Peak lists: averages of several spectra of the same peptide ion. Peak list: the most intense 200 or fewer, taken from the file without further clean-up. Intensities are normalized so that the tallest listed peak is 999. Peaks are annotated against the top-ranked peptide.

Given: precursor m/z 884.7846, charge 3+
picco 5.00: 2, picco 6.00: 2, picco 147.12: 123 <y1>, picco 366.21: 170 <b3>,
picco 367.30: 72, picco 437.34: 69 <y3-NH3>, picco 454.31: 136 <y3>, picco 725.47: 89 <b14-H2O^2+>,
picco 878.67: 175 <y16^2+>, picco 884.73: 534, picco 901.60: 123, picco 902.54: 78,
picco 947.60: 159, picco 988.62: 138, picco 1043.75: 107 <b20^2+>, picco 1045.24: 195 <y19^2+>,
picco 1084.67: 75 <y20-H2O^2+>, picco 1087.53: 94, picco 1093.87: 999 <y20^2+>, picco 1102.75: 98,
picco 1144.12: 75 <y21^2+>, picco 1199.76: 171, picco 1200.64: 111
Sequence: FFATPPVHGSLANQVVHPADLC[Carbamidomethyl]FK, probability 90%
Formula: C123H182N32O32S
Calculated mass: 2651.3319 Da
Intensity explained: 58%
Order not shown by the fragments: F1-A3, P6-H8, G9-D20, C22-F23

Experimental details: Sample source (organism): Zea mays. Peptides were fragmented with HCD. Fragment m/z values are accurate only to about 0.5.